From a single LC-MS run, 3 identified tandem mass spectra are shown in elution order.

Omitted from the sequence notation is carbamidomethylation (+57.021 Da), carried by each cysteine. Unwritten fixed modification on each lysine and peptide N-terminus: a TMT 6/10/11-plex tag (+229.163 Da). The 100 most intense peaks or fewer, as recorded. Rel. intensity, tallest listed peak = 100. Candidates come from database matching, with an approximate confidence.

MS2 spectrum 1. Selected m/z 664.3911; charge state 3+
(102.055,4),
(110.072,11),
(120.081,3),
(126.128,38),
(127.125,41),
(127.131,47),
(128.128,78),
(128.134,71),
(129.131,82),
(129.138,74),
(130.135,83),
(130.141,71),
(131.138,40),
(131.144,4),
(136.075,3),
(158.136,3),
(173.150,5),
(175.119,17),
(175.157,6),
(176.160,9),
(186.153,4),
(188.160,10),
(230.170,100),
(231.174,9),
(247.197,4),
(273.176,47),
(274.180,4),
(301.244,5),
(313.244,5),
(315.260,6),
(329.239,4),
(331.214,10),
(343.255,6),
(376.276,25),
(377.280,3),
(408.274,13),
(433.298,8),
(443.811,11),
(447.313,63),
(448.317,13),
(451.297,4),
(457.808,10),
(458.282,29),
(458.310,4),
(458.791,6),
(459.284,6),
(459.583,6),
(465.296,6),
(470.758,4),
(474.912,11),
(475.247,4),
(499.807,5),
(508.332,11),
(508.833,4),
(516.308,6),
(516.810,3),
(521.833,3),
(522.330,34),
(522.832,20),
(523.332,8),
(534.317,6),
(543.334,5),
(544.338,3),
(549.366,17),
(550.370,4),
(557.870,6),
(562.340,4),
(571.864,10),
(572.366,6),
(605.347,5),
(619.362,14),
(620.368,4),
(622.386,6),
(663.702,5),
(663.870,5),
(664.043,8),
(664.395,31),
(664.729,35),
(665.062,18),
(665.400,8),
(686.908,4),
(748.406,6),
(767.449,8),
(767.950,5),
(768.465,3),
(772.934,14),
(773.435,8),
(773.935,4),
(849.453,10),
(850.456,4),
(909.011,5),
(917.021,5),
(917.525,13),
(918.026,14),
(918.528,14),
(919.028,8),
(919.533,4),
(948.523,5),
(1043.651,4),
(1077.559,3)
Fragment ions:
376.276: y1
447.313: y2
562.340: y3
619.362: y4
748.406: y5
849.453: y6
948.523: y7
1077.559: y8
767.449: y10^2
343.255: b1
458.282: b2
408.274: b3^2
457.808: b4^2
1043.651: b5
522.330: b5^2
571.864: b6^2
622.386: b7^2
686.908: b8^2
772.934: b10^2
315.260: a1
664.395: precursor^3
102.055: immonium E
230.170: intact tag
126.128: reporter
127.125: reporter
127.131: reporter
128.128: reporter
128.134: reporter
129.131: reporter
129.138: reporter
130.135: reporter
130.141: reporter
131.138: reporter
131.144: reporter
231.174: intact tag isotope
377.280: y1 isotope
448.317: y2 isotope
458.310: b4^2 isotope
459.284: b2 isotope
522.832: b5^2 isotope
523.332: b5^2 2nd isotope
572.366: b6^2 isotope
620.368: y4 isotope
664.729: precursor^3 isotope
665.062: precursor^3 2nd isotope
665.400: precursor^3 3rd isotope
767.950: y10^2 isotope
773.435: b10^2 isotope
773.935: b10^2 2nd isotope
850.456: y6 isotope
Candidate peptides:
1. IDKVEVTEGDAK - almost certain, 99%

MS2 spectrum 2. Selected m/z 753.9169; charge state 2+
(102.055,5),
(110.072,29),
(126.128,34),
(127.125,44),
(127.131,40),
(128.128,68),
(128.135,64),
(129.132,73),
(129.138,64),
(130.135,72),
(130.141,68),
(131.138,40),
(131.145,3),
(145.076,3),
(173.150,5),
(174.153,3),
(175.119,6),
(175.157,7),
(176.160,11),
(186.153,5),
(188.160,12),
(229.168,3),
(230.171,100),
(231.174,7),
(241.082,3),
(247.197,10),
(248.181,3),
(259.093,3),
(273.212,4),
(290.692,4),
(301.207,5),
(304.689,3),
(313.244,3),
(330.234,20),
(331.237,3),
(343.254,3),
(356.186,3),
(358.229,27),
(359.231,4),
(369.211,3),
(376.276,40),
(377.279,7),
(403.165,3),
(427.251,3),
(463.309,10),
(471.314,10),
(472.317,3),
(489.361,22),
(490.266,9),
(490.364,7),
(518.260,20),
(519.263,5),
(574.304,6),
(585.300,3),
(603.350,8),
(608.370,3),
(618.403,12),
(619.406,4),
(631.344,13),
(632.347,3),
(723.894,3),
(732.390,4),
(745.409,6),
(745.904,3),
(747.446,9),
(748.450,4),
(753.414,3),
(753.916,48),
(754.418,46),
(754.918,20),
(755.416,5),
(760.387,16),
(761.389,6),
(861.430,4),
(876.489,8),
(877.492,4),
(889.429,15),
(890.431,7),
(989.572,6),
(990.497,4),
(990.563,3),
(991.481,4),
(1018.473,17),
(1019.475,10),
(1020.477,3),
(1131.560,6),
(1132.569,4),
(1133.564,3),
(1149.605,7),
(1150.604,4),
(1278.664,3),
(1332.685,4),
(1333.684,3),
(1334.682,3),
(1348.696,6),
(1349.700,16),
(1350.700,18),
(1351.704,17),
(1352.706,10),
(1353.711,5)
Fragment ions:
376.276: y1
489.361: y2
618.403: y3
747.446: y4
876.489: y5
989.572: y6
1149.605: y7
358.229: b1
518.260: b2
631.344: b3
760.387: b4
889.429: b5
1018.473: b6
1131.560: b7
330.234: a1
490.266: a2
603.350: a3
732.390: a4
861.430: a5
745.409: precursor-NH3^2
753.916: precursor^2
241.082: EE-H2O internal
259.093: EE internal
403.165: CLE internal
102.055: immonium E
230.171: intact tag
126.128: reporter
127.125: reporter
127.131: reporter
128.128: reporter
128.135: reporter
129.132: reporter
129.138: reporter
130.135: reporter
130.141: reporter
131.138: reporter
131.145: reporter
231.174: intact tag isotope
331.237: a1 isotope
359.231: b1 isotope
377.279: y1 isotope
490.364: y2 isotope
519.263: b2 isotope
619.406: y3 isotope
632.347: b3 isotope
745.904: precursor-NH3^2 isotope
748.450: y4 isotope
754.418: precursor^2 isotope
754.918: precursor^2 2nd isotope
755.416: precursor^2 3rd isotope
761.389: b4 isotope
877.492: y5 isotope
890.431: b5 isotope
1019.475: b6 isotope
1020.477: b6 2nd isotope
1132.569: b7 isotope
1133.564: b7 2nd isotope
1150.604: y7 isotope
Candidate peptides:
1. QCLEEELK - almost certain, 99%

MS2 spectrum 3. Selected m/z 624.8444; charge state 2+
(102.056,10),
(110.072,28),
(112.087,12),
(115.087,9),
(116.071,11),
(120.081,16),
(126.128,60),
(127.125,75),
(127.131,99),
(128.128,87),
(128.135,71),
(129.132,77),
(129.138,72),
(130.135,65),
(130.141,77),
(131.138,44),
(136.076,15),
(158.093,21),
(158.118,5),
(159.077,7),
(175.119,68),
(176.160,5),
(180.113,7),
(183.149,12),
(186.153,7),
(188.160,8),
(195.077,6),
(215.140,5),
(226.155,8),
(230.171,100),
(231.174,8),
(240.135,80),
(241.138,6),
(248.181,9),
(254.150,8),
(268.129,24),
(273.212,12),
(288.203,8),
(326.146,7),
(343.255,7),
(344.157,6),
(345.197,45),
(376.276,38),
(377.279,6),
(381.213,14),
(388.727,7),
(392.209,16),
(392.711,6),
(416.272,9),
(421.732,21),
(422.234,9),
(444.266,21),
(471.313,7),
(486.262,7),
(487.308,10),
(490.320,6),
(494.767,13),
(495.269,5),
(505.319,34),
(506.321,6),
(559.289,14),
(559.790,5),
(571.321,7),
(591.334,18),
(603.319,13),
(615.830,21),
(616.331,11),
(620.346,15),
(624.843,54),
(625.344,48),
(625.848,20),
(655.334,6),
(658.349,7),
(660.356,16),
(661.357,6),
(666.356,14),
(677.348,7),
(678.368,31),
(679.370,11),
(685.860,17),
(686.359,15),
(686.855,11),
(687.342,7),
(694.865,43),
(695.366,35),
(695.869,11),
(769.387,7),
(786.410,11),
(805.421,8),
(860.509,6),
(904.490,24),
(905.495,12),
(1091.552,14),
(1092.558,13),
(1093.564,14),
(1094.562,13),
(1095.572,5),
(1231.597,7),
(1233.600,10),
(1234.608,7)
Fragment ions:
175.119: y1
571.321: y5
658.349: y6
805.421: y7
904.490: y8
345.197: b1
444.266: b2
591.334: b3
678.368: b4
158.093: y1-NH3
344.157: y3-NH3
660.356: b4-H2O
416.272: a2
624.843: precursor^2
102.056: immonium E
112.087: immonium R-NH3
120.081: immonium F
230.171: intact tag
126.128: reporter
127.125: reporter
127.131: reporter
128.128: reporter
128.135: reporter
129.132: reporter
129.138: reporter
130.135: reporter
130.141: reporter
131.138: reporter
231.174: intact tag isotope
625.344: precursor^2 isotope
625.848: precursor^2 2nd isotope
661.357: b4-H2O isotope
679.370: b4 isotope
905.495: y8 isotope
Candidate peptides:
1. DVFSPIGER - almost certain, 99%

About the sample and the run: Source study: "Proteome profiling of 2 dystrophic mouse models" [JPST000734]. The material is from Mus musculus. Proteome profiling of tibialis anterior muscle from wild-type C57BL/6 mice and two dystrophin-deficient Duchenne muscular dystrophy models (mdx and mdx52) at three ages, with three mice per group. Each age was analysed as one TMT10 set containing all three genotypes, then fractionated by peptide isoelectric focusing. Sample conditions: strain: C57BL/6 background; material: tibialis anterior muscle; health: mixed: healthy and Duchenne muscular dystrophy models; time: 16 weeks of age; multiplexed genotypes: wild type, mdx, mdx52 (3 mice each); fraction: IEF fraction 38. Protease: trypsin. Instrument: Q Exactive, HCD.